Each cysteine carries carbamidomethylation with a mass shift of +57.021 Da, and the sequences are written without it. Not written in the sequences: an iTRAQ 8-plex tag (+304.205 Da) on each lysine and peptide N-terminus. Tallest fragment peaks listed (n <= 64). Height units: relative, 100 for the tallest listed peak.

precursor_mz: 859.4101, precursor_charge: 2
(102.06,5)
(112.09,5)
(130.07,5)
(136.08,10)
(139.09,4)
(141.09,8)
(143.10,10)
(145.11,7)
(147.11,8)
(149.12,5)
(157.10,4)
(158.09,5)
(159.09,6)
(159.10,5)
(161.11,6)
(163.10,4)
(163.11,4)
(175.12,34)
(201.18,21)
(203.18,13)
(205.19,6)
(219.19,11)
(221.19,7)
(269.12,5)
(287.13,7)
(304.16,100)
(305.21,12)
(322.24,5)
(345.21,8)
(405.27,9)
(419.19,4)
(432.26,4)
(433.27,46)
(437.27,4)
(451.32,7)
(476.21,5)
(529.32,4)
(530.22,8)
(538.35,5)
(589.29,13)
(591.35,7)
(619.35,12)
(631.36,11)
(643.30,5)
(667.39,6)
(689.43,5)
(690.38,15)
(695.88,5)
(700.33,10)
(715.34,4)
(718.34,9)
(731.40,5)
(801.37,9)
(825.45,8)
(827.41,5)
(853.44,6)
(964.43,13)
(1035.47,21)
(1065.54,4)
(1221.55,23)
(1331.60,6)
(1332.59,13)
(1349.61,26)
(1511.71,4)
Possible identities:
1. QWAYM(ox)ELGDER, probability 99%
Modifications: oxidation on M5 | Molecular formula: C68[13C]7H112N19[15N]O24S | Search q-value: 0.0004 | Taxon: Phaeodactylum tricornutum | Precursor neutral mass: 1716.806 Da | Order not fixed by the main ion series: none
Assignments: 304.16 -> y2, 433.27 -> b1, 175.12 -> y1, 1221.55 -> y10-CH4SO, 1035.47 -> y9-CH4SO, 690.38 -> b3, 589.29 -> y5, 964.43 -> y8-CH4SO, 619.35 -> b2, 136.08 -> Imm-Y, 700.33 -> y6-H2O, 405.27 -> a1, 801.37 -> y7-CH4SO, 718.34 -> y6, 825.45 -> a4, 591.35 -> a2, 287.13 -> y2-NH3, 159.09 -> Imm-W, 853.44 -> b4, 102.06 -> Imm-E, 476.21 -> y4, 112.09 -> Imm-R-NH3, 158.09 -> y1-NH3, 827.41 -> precursor-CH4SO++, 419.19 -> y3, 1065.54 -> b6-CH4SO

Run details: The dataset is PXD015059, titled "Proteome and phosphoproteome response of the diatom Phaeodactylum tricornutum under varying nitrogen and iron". Taxonomy: Phaeodactylum tricornutum. Sample details: material: cells. Protease used: trypsin. Analysis was carried out on LTQ Orbitrap Velos.